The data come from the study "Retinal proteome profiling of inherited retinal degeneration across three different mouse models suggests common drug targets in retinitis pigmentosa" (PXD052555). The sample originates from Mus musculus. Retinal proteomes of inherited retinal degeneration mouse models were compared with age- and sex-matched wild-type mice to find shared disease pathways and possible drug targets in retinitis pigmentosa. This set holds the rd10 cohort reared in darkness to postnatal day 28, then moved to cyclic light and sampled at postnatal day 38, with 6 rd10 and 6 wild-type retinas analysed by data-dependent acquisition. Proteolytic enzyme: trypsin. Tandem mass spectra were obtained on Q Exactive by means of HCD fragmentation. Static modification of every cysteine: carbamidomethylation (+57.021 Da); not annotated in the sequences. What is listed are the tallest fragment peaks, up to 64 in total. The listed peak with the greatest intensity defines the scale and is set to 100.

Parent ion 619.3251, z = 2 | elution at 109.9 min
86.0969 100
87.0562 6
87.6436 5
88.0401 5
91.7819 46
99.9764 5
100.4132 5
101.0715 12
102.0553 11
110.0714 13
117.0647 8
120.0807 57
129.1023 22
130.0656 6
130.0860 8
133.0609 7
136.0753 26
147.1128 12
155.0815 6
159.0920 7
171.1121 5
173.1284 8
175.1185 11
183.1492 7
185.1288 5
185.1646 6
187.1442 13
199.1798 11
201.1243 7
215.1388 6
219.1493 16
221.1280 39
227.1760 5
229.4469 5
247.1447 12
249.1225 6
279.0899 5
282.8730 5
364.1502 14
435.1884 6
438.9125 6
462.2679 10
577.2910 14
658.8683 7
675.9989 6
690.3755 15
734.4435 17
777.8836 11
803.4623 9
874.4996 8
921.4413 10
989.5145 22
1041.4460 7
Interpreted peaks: [(175.1185, "y1 +R"), (462.2679, "y4 +SLS"), (577.2910, "y5 +D"), (690.3755, "y6 +L"), (803.4623, "y7 +L"), (874.4996, "y8 +A"), (989.5145, "y9 +D"), (249.1225, "b2 +TF"), (364.1502, "b3 +D"), (435.1884, "b4 +A"), (221.1280, "a2"), (173.1284, "internal-SL-CO"), (185.1288, "internal-AL"), (199.1798, "internal-LL-CO"), (201.1243, "internal-SL"), (227.1760, "internal-LL"), (86.0969, "L/I immonium"), (88.0401, "D immonium"), (120.0807, "F immonium")]
Putative IDs:
  TFDALLDSLSR [99%]
Mods: none
Formula: C54H88N14O19
Bonds covered: 7 of 10
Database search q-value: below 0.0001
Neutral mass: 1236.636 Da
Stretches of unproven order: T1-F2, S8-S10